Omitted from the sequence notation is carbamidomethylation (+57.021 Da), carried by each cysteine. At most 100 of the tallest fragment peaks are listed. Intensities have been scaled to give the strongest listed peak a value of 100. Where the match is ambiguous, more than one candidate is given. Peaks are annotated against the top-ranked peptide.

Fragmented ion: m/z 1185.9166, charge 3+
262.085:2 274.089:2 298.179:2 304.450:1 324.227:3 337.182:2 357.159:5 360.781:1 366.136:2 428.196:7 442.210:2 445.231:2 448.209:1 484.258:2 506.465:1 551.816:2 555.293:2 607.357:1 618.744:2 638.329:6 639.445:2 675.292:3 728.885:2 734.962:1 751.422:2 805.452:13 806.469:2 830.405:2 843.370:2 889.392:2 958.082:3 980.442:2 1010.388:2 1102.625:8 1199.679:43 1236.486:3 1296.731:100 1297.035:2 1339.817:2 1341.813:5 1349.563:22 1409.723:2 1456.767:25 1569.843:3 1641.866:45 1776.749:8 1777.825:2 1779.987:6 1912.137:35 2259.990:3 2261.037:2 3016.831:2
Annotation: b2 at 262.085 | internal-PII at 324.227 | internal-PVC at 357.159 | internal-PVCA at 428.196 | internal-CAPI at 442.210 | internal-PIIC at 484.258 | y10++ at 551.816 | y5 at 607.357 | b10++ at 618.744 | internal-PVCAPI at 638.329 | b11++ at 675.292 | y13++ at 728.885 | y7 at 805.452 | b8 at 1010.388 | y10 at 1102.625 | y11 at 1199.679 | b10 at 1236.486 | y12 at 1296.731 | b11 at 1349.563 | y13 at 1456.767 | y14 at 1569.843 | b15 at 1776.749 | y16 at 1779.987 | b19 at 2259.990
Best candidate: CTEEGKW[Dioxidation]SPELPVCAPIICPPPSIPTFATLR (0.35) or anything else (0.65)
Measured neutral mass: 3554.728 Da

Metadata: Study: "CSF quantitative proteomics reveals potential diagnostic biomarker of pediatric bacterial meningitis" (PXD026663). Species sampled: Homo sapiens. Conditions of this sample: material: cerebrospinal fluid. Proteolytic enzyme: trypsin. The experiment used Q Exactive as its mass spectrometer. Fragments with a clear isotope pattern were recalculated as singly charged ions.